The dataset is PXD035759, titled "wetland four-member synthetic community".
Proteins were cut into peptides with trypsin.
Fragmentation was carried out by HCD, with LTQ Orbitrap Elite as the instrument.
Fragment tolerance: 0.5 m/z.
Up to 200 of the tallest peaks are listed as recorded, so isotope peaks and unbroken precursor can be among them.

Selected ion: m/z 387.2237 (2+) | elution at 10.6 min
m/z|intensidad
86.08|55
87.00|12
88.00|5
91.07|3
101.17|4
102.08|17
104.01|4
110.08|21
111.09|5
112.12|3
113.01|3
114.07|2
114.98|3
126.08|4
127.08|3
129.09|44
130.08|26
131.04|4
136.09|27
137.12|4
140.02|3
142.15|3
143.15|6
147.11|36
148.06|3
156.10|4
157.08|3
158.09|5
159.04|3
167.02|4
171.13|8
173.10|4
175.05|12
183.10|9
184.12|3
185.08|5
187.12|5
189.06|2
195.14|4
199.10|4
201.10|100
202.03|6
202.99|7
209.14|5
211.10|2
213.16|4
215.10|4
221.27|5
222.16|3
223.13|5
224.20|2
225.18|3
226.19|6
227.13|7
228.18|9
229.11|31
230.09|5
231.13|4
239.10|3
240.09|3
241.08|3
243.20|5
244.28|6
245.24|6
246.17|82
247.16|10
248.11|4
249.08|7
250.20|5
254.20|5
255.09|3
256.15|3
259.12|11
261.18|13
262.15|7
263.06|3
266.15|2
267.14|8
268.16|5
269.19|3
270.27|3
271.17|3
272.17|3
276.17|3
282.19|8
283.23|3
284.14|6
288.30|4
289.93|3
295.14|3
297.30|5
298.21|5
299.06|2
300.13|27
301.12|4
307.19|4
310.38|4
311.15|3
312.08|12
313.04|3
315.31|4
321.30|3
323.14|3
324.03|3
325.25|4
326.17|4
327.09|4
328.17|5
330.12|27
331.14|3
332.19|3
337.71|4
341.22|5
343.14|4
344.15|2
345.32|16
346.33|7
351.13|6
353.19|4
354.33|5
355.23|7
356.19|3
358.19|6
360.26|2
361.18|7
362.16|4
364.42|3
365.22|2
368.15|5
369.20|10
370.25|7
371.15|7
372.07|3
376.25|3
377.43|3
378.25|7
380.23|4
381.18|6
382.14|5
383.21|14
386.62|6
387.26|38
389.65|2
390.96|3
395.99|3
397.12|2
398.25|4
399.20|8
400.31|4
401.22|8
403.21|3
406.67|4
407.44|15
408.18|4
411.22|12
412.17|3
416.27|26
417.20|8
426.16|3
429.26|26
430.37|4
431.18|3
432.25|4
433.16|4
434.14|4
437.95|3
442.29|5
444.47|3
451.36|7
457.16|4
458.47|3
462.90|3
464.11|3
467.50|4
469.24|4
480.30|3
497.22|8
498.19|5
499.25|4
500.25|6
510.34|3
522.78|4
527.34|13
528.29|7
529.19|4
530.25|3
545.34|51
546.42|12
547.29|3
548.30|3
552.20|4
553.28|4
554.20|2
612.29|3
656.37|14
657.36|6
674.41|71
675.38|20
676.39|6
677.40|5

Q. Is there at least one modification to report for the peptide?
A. None.

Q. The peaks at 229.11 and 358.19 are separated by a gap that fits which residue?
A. Spacing 129.08 -> glutamate (E), residue mass 129.04.

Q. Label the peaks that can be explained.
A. 147.11 y1 +K | 246.17 y2 +V | 345.32 y3 +V | 416.27 y4 +A | 545.34 y5 +E | 674.41 y6 +E | 229.11 b2 +VE | 358.19 b3 +E | 429.26 b4 +A | 129.09 y1-18 | 228.18 y2-18 | 527.34 y5-18 | 656.37 y6-18 | 411.22 b4-18 | 201.10 a2 | 330.12 a3 | 401.22 a4 | 412.17 b4-18 iso1 | 417.20 y4 iso1 | 430.37 b4 iso1 | 546.42 y5 iso1 | 675.38 y6 iso1

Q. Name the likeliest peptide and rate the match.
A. VEEAVVK - secure, 99%